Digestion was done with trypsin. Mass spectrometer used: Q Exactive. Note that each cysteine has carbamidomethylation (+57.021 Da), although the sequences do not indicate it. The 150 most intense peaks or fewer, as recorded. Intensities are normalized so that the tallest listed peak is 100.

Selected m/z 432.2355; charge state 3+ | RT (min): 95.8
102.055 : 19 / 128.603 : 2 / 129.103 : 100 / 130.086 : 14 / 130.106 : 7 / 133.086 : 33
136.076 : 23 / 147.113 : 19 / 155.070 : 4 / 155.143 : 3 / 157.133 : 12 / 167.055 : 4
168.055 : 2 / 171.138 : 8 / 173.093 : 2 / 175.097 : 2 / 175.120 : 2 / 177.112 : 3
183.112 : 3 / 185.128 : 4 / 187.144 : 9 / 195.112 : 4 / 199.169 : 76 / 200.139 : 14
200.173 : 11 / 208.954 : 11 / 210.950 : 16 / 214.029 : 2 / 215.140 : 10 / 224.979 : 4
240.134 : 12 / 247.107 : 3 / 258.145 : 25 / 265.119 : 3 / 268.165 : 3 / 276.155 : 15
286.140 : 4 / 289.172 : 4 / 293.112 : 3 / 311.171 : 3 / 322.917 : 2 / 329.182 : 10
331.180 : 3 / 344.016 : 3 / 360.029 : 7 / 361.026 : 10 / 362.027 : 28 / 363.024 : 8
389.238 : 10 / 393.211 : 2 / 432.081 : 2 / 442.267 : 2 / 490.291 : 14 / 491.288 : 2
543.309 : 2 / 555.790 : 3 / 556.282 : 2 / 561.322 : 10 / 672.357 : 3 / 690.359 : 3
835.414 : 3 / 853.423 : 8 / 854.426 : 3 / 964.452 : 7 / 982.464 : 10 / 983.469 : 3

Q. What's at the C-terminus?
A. Lysine, symbol K.

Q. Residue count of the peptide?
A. Length: 11 residues.

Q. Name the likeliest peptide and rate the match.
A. LAKEYEATLEK [99%]

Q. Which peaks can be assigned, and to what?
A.
mz,ion
102.055,imm. E
129.103,y1-H2O
130.086,y1-NH3
130.106,y1-H2O isotope
136.076,imm. Y
147.113,y1
157.133,a2
185.128,b2
258.145,y2-H2O
276.155,y2
311.171,internal AKE-H2O
329.182,internal AKE
389.238,y3
442.267,b4
490.291,y4
543.309,y5-H2O
555.790,y9++
561.322,y5
672.357,y6-H2O
690.359,y6
835.414,y7-H2O
853.423,y7
854.426,y7 isotope
964.452,y8-H2O
982.464,y8
983.469,y8 isotope

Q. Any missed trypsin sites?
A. Missed cleavages: 1; C-terminal to K3.

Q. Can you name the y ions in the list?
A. y1, y2, y3, y4, y5, y6, y7, y8 and y9.